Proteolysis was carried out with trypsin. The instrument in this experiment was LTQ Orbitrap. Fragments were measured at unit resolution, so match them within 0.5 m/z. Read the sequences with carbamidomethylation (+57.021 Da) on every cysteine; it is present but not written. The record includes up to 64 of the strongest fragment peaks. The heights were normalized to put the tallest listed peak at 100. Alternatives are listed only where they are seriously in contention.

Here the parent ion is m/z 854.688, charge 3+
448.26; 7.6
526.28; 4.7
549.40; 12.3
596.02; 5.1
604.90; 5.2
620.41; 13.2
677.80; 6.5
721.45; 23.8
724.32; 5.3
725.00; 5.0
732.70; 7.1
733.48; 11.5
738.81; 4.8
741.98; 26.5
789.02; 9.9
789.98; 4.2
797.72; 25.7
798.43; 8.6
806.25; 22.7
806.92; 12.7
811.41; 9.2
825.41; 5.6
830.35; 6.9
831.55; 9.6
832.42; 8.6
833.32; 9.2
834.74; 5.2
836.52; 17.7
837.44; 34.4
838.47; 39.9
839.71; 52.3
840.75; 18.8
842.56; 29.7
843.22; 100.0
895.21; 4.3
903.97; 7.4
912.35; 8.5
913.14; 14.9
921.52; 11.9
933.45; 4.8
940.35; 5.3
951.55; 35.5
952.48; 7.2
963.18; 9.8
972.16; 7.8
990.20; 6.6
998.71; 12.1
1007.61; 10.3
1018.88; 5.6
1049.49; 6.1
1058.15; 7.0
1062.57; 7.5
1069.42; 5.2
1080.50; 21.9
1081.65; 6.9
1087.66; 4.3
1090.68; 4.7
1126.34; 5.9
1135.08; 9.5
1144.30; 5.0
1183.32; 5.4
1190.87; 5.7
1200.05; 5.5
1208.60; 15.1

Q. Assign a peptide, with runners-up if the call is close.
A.
* DCLHPSDDENGNQETETATTAEK (confident)

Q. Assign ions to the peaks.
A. 448.26 (y4); 526.28 (b4); 549.40 (y5); 604.90 (y11 2+); 620.41 (y6); 677.80 (b12 2+); 721.45 (y7); 741.98 (b13 2+); 806.25 (b14 2+); 825.41 (b7); 912.35 (b16-H2O 2+ or a8); 921.52 (b16 2+); 940.35 (b8); 951.55 (y9); 952.48 (y9 M+1); 963.18 (b17-H2O 2+); 972.16 (b17 2+); 1007.61 (b18 2+); 1058.15 (b19 2+); 1062.57 (y10-H2O); 1069.42 (b9); 1080.50 (y10); 1081.65 (y10 M+1); 1087.66 (y20 2+); 1135.08 (b21-H2O 2+ or y21-H2O 2+); 1208.60 (y11)

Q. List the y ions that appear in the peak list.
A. y4, y5, y6, y7, y9, y10, y11 and y20.

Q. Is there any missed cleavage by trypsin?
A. No site was missed.

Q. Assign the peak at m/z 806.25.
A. m/z: 806.25 | Ion: b14 2+ | Description: the first 14 residues (DCLHPSDDENGNQE), charge 2+